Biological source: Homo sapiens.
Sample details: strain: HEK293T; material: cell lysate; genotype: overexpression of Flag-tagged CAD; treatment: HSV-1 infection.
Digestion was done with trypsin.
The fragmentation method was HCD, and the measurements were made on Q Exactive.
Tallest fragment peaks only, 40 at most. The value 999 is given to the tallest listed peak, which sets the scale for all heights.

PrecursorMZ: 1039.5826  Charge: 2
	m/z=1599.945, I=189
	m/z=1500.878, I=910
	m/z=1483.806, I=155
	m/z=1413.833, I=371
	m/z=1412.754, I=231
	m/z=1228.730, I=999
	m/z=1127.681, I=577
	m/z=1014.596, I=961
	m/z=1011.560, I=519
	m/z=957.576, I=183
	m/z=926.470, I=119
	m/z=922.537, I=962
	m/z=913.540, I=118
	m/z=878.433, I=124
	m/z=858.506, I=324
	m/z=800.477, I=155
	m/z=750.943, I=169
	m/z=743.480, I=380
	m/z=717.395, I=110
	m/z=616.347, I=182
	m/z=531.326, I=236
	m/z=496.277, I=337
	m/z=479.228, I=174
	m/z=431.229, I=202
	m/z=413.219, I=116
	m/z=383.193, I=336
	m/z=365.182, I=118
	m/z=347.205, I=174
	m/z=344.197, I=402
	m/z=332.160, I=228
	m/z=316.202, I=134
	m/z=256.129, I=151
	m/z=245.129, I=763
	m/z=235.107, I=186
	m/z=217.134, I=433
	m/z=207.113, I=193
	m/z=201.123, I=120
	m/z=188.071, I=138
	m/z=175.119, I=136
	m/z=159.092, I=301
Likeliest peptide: SFPFVSK[+57.0215]TLGVDLVALATR (very likely, 90%)
PTMs: carbamidomethylation on K7 | Elemental formula: C96H156N24O27 | Calculated mass: 2077.1572 Da | Mass error: -3.1 ppm | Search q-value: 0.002 | Species: Homo sapiens
Assignments: {"y1": 175.119, "y3": 347.205, "y5": 531.326, "y7": 743.480, "y8": 858.506, "y9": 957.576, "y10": 1014.596, "y11": 1127.681, "y12": 1228.730, "y13": 1413.833, "y14": 1500.878, "y14++": 750.943, "y15": 1599.945, "y15++": 800.477, "y17++": 922.537, "b2": 235.107, "b3": 332.160, "b4": 479.228, "y17-H2O++": 913.540, "a2": 207.113, "FP-CO internal": 217.134, "FP internal": 245.129, "PFV internal": 344.197, "PFVS internal": 431.229, "PFVSK[+57.0215] internal": 616.347, "PFVSK[+57.0215]T internal": 717.395}